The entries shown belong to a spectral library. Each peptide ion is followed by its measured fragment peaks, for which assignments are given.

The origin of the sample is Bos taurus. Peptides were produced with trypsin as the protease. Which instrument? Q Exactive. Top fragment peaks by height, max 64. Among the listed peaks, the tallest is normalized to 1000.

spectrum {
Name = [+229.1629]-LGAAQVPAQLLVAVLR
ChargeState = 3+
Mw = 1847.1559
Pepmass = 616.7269
| Product m/z | I(rel) | label |
| ----- | ----- | ----- |
| 101.071 | 484 | imm. Q |
| 104.053 | 103 |  |
| 110.071 | 142 |  |
| 120.081 | 325 |  |
| 136.075 | 398 |  |
| 141.102 | 214 |  |
| 157.133 | 132 |  |
| 159.092 | 146 |  |
| 169.097 | 238 |  |
| 173.092 | 148 |  |
| 175.119 | 404 | y1 |
| 185.129 | 126 |  |
| 186.124 | 127 |  |
| 195.076 | 112 |  |
| 203.139 | 300 |  |
| 212.103 | 480 |  |
| 230.170 | 438 | whole tag |
| 248.181 | 90 |  |
| 297.156 | 498 | internal-PAQ |
| 313.151 | 153 |  |
| 343.253 | 255 | b1 |
| 347.230 | 210 |  |
| 355.742 | 160 |  |
| 356.236 | 187 |  |
| 376.275 | 351 |  |
| 387.273 | 98 | y3 |
| 400.274 | 93 | b2 |
| 410.240 | 105 | internal-PAQL |
| 411.258 | 164 |  |
| 442.322 | 460 |  |
| 452.776 | 192 |  |
| 458.310 | 218 | y4 |
| 461.782 | 133 |  |
| 470.786 | 610 |  |
| 471.303 | 478 |  |
| 472.323 | 86 |  |
| 473.329 | 168 |  |
| 479.792 | 238 |  |
| 492.310 | 105 |  |
| 514.358 | 89 | a4 |
| 529.303 | 153 |  |
| 541.393 | 684 |  |
| 542.341 | 450 | b4 |
| 543.354 | 132 |  |
| 557.376 | 263 | y5 |
| 559.376 | 166 |  |
| 599.416 | 206 |  |
| 610.417 | 140 |  |
| 628.424 | 518 |  |
| 642.412 | 224 | a5 |
| 670.398 | 1000 | b5 |
| 711.457 | 267 |  |
| 729.471 | 406 |  |
| 741.479 | 123 | a6 |
| 769.476 | 527 | b6 |
| 783.545 | 253 | y7 |
| 857.532 | 188 |  |
| 888.450 | 200 |  |
| 911.602 | 218 | y8 |
| 940.572 | 170 |  |
| 958.584 | 167 |  |
| 982.649 | 146 | y9 |
| 1029.620 | 103 |  |
| 1079.696 | 667 | y10 |
}
Assignment confidence: firm